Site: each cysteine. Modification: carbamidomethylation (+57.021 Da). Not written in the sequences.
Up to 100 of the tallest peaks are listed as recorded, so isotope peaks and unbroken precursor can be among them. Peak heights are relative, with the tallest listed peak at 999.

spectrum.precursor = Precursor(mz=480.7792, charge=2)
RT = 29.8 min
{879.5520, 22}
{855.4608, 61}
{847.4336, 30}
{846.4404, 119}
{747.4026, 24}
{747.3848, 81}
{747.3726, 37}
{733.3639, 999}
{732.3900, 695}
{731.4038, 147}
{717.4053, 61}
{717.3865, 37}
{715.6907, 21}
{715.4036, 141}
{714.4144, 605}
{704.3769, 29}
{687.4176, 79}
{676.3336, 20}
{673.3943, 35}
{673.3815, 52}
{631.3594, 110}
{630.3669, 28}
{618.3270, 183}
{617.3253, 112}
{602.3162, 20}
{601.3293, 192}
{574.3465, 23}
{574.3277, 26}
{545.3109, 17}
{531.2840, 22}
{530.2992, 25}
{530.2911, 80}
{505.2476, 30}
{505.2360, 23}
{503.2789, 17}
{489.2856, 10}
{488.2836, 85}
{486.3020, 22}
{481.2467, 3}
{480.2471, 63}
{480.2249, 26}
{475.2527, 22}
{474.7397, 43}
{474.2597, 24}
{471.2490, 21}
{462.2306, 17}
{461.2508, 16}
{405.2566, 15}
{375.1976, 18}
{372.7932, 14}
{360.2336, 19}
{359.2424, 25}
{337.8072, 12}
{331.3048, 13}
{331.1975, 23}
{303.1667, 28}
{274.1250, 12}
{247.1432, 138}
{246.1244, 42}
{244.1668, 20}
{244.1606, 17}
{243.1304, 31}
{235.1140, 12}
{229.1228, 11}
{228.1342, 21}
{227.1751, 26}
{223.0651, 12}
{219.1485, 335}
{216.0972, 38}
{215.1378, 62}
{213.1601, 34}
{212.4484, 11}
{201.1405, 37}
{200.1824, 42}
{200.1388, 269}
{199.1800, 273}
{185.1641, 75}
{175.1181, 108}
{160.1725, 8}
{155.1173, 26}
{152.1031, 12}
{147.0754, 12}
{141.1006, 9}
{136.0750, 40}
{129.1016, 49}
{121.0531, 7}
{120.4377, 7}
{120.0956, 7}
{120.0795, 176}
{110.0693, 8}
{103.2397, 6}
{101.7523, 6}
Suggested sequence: FVLAAQSPK [fairly confident]
Molecular formula: C45H73N11O12 | Calculated monoisotopic mass: 959.5440 Da | Precursor mass error: -0.2 ppm | Bonds covered: 5 of 8 | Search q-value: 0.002 | From protein: Rasputin (rin, Q9NH72) | Protein positions: 110-118 | Neutral mass: 959.544 Da
Annotation: 120.0795 imm(F) | 129.1016 y_1-H2O | 219.1485 a_2 | 244.1668 y_2 | 247.1432 b_2 | 331.1975 y_3 | 360.2336 b_3 | 530.2911 y_5 | 601.3293 y_6 | 630.3669 b_6 | 714.4144 y_7 | 717.3865 b_7

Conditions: Sample organism: Drosophila melanogaster. Affinity purification coupled to mass spectrometry was used to identify proteins associated with four Polycomb Response Element DNA-binding factors (Combgap, Psq, Zeste and Adf1) in Drosophila. Nuclear extracts from S2 cells were immunoprecipitated with polyclonal antibodies against each factor or with non-immune rabbit IgG as a control, each in triplicate. Recorded for this sample: strain: S2 cells; material: nuclear extract; extract: immunoprecipitation eluate. Digestion of the proteins employed trypsin. MS used: Orbitrap Fusion Lumos.